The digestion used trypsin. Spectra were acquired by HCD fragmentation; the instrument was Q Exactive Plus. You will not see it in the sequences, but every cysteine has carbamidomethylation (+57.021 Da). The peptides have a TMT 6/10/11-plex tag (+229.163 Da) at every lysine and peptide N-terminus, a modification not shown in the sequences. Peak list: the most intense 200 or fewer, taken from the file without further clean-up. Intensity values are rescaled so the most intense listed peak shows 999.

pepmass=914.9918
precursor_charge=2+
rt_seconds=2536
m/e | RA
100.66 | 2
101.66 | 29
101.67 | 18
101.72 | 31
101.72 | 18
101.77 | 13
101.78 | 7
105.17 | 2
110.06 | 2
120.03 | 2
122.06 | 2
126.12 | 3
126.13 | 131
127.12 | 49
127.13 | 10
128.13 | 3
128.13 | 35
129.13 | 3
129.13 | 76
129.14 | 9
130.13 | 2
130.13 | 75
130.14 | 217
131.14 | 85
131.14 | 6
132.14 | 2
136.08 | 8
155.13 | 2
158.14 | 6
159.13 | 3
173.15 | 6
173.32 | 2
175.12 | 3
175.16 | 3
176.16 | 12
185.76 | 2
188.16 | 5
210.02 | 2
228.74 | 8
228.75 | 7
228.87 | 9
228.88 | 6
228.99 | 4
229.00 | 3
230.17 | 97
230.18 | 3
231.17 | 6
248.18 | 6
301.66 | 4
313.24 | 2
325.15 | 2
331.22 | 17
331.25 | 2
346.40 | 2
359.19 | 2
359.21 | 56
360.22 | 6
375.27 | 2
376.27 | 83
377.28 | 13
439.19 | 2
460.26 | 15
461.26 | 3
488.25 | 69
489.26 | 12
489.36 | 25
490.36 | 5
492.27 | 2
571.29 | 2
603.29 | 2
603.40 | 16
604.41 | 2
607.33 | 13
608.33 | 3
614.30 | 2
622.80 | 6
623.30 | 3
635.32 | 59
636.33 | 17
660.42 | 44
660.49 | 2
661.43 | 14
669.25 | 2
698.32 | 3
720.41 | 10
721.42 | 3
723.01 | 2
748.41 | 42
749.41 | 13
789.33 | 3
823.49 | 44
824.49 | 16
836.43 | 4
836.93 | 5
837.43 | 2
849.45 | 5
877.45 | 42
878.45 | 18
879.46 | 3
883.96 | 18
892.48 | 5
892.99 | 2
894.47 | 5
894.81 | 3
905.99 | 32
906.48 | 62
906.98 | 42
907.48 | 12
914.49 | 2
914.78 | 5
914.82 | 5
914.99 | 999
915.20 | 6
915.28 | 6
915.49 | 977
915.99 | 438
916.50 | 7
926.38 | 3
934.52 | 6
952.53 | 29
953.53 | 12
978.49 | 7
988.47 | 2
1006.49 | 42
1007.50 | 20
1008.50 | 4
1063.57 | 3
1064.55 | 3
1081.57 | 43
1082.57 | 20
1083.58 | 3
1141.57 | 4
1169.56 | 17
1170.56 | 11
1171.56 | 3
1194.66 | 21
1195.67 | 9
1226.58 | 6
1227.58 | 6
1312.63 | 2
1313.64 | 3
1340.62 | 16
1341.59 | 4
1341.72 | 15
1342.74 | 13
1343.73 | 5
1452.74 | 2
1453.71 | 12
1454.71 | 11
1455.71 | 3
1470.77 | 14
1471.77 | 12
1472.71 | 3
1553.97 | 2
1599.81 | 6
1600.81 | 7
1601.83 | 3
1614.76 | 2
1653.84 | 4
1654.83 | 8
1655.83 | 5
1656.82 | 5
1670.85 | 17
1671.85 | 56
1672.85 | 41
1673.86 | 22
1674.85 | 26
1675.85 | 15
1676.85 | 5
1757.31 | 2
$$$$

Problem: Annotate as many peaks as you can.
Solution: y1 at 376.27, y2 at 489.36, y3 at 603.40, y4 at 660.42, y5 at 823.49, y6 at 952.53, y7 at 1081.57, y8 at 1194.66, y9 at 1341.72, y10 at 1470.77, b1 at 359.21, b2 at 488.25, b3 at 635.32, b4 at 748.41, b5 at 877.45, b6 at 1006.49, b7 at 1169.56, b8 at 1226.58, b9 at 1340.62, b10 at 1453.71, y6-18 at 934.52, y7-18 at 1063.57, y7-17 at 1064.55, a1 at 331.22, a2 at 460.26, a3 at 607.33, a4 at 720.41, a5 at 849.45, a6 at 978.49, a7 at 1141.57, a9 at 1312.63, precursor-18^2 at 905.99, precursor-17^2 at 906.48, precursor^2 at 914.99, imm(Y) at 136.08, intact tag at 230.17, tag reporter at 126.12, tag reporter at 126.13, tag reporter at 127.12, tag reporter at 127.13, tag reporter at 128.13, tag reporter at 128.13, tag reporter at 129.13, tag reporter at 129.13, tag reporter at 129.14, tag reporter at 130.13, tag reporter at 130.13, tag reporter at 130.14, tag reporter at 131.14, tag reporter at 131.14, tag reporter M+1 at 132.14, intact tag M+1 at 231.17, b1 M+1 at 360.22, y1 M+1 at 377.28, a2 M+1 at 461.26, b2 M+1 at 489.26, y2 M+1 at 490.36, y3 M+1 at 604.41, a3 M+1 at 608.33, b3 M+1 at 636.33, y4 M+1 at 661.43, a4 M+1 at 721.42, b4 M+1 at 749.41, y5 M+1 at 824.49, b5 M+1 at 878.45, b5 M+2 at 879.46, precursor-17^2 M+1 at 906.98, precursor-17^2 M+2 at 907.48, precursor^2 M+1 at 915.49, precursor^2 M+2 at 915.99, precursor^2 M+3 at 916.50, y6 M+1 at 953.53, b6 M+1 at 1007.50, b6 M+2 at 1008.50, y7 M+1 at 1082.57, y7 M+2 at 1083.58, b7 M+1 at 1170.56, b7 M+2 at 1171.56, y8 M+1 at 1195.67, b8 M+1 at 1227.58, a9 M+1 at 1313.64, b10 M+1 at 1454.71, b10 M+2 at 1455.71, y10 M+1 at 1471.77

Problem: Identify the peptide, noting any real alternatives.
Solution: EEFIEEYGNLK
Certainty: 0.99

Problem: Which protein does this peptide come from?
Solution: Uncharacterized protein (DQK91_01505, A0A6P1ZQ12), residues 84 to 94.